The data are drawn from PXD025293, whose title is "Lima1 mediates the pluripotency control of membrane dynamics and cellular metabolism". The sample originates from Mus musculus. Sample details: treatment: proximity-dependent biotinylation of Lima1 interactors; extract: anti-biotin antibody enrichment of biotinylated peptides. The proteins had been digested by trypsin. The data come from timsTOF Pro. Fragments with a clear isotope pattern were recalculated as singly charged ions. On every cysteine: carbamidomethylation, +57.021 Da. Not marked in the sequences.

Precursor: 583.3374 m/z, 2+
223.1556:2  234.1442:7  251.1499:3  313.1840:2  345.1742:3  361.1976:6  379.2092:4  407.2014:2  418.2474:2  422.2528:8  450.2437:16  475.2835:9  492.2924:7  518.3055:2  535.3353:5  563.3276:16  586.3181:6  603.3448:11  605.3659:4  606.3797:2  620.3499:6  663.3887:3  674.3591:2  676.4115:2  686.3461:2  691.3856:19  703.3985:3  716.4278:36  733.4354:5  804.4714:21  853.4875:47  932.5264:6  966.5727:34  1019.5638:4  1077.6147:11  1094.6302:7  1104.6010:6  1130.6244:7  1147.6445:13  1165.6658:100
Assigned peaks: y2 at 234.1442, y4 at 475.2835, y5 at 603.3448, y6 at 716.4278, y7 at 853.4875, y8 at 966.5727, y9 at 1094.6302, b3 at 313.1840, b4 at 450.2437, b5 at 563.3276, b6 at 691.3856, b7 at 804.4714, b8 at 932.5264, b9 at 1019.5638, y3-NH3 at 345.1742, y5-NH3 at 586.3181, b6-NH3 at 674.3591, a4 at 422.2528, a5 at 535.3353, a6 at 663.3887, p at 1165.6658, internal LH-CO at 223.1556, internal LH at 251.1499, internal QLH at 379.2092, internal QLHL at 492.2924
Interpretation: AQLHLQLQSK
P(correct): 0.99
Chemical formula: C51H88N16O15
Calculated monoisotopic mass: 1164.6615 Da
Mass error: -1.1 ppm
Intensity explained: 84%
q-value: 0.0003
Protein match: Alpha-soluble NSF attachment protein (Napa, Q9DB05)
Position in protein: 69-78
Organism: Mus musculus